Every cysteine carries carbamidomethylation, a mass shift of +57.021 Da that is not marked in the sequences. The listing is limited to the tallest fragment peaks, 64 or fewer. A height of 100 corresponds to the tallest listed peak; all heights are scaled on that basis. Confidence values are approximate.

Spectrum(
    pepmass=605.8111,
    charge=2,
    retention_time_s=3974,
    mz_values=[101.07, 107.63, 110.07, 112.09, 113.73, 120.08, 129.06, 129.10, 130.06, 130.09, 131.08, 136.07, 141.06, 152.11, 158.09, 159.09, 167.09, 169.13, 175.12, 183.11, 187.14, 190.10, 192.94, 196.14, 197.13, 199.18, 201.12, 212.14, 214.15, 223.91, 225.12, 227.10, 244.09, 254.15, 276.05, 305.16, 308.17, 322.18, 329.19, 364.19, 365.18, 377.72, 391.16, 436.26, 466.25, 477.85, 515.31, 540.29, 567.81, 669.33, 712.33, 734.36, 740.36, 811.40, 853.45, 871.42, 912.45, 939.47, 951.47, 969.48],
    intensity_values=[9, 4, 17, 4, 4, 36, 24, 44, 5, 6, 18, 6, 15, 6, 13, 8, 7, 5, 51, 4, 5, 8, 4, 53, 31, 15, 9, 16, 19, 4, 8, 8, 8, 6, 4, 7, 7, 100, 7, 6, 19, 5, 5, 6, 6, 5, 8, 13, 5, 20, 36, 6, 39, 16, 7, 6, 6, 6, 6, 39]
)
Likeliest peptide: QLGTVFQDFR
Estimated confidence: very high
Modified residues: none
Monoisotopic mass: 1209.6142 Da
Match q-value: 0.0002
Order not shown by the fragments: Q1-L2, F6-D8
Fragment annotation: 101.07 [a1] | 112.09 [imm(R-17)] | 120.08 [imm(F)] | 158.09 [y1-17] | 175.12 [y1] | 183.11 [int TV-18] | 201.12 [int TV] | 214.15 [a2] | 225.12 [b2-17] | 244.09 [int QD] | 305.16 [y2-17] | 322.18 [y2] | 391.16 [int FQD] | 712.33 [y5] | 811.40 [y6] | 871.42 [b8-18] | 912.45 [y7] | 951.47 [y8-18] | 969.48 [y8]

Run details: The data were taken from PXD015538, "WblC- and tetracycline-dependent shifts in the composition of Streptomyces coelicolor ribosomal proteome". The sample is from Streptomyces coelicolor A3(2). The study tests whether the antibiotic-responsive transcription factor WblC (WhiB7) changes the protein composition of ribosomes during tetracycline stress in Streptomyces coelicolor. 70S ribosome fractions from untreated wild type, tetracycline-treated wild type and tetracycline-treated ΔwblC cells were compared by label-free quantitative proteomics. Sample details: strain: A3(2); material: 70S ribosome fraction; genotype: wild type; treatment: untreated. The proteins were cleaved with trypsin. The peptide ions were fragmented by HCD; the mass spectrometer was Q Exactive.